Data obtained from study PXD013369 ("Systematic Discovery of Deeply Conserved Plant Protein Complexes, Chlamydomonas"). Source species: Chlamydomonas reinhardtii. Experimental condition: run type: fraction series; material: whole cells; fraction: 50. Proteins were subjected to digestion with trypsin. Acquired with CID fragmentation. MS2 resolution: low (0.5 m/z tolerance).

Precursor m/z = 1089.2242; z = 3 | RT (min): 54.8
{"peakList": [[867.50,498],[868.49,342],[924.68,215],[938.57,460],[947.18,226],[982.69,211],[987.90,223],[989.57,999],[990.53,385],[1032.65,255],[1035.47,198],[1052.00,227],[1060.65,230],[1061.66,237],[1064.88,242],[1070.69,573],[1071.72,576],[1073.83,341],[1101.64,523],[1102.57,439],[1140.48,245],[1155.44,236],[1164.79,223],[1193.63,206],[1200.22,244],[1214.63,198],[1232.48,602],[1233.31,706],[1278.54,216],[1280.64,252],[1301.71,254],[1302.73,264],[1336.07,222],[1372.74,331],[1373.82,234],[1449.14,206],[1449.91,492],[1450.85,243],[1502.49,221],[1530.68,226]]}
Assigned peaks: y8 = 867.50, y9 = 938.57, y10 = 1101.64, y11 = 1214.63, y12 = 1301.71, y13 = 1372.74, b8 = 924.68, b17++ = 947.18, b18++ = 982.69, b25++ = 1336.07, b28++ = 1502.49, b20-H2O++ = 1073.83, y24++ or b24++ = 1278.54, y8 13C = 868.49, y10 13C = 1102.57, y13 13C = 1373.82
Call: EILKQPQSSPLSVEEQVASLYAGTNGYLDK selected as M+1 - 40%; EILKQPQSSPLSVEEQ(+0.98)VASLYAGTNGYLDK - 15%; EILKQ(+0.98)PQSSPLSVEEQVASLYAGTNGYLDK - 15%; EILKQPQ(+0.98)SSPLSVEEQVASLYAGTNGYLDK - 10%; none of these - 20%
Species: Chlamydomonas reinhardtii